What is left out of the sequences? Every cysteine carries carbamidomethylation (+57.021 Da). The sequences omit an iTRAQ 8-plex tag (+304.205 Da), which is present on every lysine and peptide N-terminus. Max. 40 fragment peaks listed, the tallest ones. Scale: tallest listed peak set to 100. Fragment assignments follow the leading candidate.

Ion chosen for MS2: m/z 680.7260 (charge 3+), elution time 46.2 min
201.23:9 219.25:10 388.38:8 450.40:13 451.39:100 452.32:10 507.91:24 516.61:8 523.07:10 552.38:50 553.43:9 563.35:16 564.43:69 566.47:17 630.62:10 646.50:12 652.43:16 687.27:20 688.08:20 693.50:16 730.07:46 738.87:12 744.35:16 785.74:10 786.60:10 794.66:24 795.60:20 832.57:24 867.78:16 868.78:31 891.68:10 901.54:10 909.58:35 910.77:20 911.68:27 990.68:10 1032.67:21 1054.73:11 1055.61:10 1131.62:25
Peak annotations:
m/z 451.39: y1 +K
m/z 564.43: y2 +L
m/z 693.50: y3 +E
m/z 794.66: y4 +T
m/z 909.58: y5 +D
m/z 646.50: b3 +NVQ
m/z 832.57: b5 +SV
m/z 1032.67: b7 +SI
m/z 1131.62: b8 +V
m/z 566.47: b8^2+
m/z 738.87: b11^2+ +DTE
m/z 990.68: y6-H2O
m/z 552.38: y7-H2O^2+
m/z 901.54: b6-H2O
m/z 507.91: b7-H2O^2+
m/z 730.07: b11-H2O^2+
m/z 452.32: y1 isotope
m/z 910.77: y5 isotope
Putative IDs:
#1 NVQSVSIVDTELK, probability 0.99
Calculated monoisotopic mass: 2039.1724 Da | Precursor error: -7.9 ppm | Intensity explained: 63% | Cleavages seen: 8 of 12 | Order not fixed by the main ion series: N1-Q3, S4-V5, S6-I7

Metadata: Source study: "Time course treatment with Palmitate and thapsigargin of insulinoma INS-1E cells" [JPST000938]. Sample organism: Rattus rattus. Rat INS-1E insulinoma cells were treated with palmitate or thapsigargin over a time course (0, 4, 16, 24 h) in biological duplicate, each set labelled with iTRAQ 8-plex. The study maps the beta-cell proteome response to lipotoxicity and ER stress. Recorded for this sample: material: INS-1E insulinoma cells; strain: INS-1E. The proteins underwent trypsin digestion. These are CID spectra acquired on LTQ Orbitrap Velos. MS2 resolution: low (0.5 m/z tolerance).